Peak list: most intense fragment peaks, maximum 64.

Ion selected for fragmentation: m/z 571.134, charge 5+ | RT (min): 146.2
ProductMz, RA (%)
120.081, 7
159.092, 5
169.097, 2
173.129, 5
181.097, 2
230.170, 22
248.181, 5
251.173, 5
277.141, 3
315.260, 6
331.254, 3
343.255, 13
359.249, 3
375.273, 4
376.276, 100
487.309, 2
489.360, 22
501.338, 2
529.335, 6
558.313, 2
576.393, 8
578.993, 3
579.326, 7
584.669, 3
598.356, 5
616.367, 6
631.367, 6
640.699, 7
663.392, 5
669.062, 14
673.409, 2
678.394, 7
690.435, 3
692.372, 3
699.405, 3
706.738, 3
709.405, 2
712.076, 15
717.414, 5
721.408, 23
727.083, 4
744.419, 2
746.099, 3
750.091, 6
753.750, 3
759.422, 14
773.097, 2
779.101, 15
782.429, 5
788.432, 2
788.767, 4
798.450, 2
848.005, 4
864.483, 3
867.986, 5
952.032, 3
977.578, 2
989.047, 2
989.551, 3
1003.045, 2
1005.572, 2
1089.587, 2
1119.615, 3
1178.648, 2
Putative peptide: (+229.16)-LWSTFHRPELVRPALENSLK(+229.16)
Chance of being right: 99%
Lower-ranked matches: none in contention
Formula: C126[13C]8H213N33[15N]2O33
Monoisotopic mass: 2850.6274 Da
Share of listed intensity explained: 71%
Bonds covered: 15 of 19
Protein's organism: Homo sapiens
Fragment ions:
y1	376.276
b16+++	721.408
cleaved tag	230.170
y2	489.360
b17+++	759.422
b1	343.255
y3	576.393
immonium F	120.081
b7++	579.326
b14+++	640.699
b15+++	678.394
b2	529.335
b3	616.367
a1	315.260
y15+++	663.392
b3-H2O	598.356
immonium W	159.092
b4	717.414
b12-NH3++	867.986
y13++	848.005
b18+++ isotope	788.767
b5	864.483
b14-NH3++	952.032
b12+++	584.669
b4-H2O	699.405
y4	690.435
y17+++	746.099
b9++	692.372
y1-NH3	359.249
y4-NH3	673.409
internal-PA	169.097
b18+++	788.432
b11++	798.450
a2	501.338

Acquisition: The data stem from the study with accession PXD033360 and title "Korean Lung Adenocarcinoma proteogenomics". Sample source (organism): Homo sapiens. Sample details: material: lung tissue; clinical group: never-smoker lung adenocarcinoma without EGFR or ALK alteration; extract: tryptic peptides, high-pH reversed-phase fraction, global proteome; fraction: 13. Proteins were proteolysed with trypsin. Instrument: Q Exactive, HCD.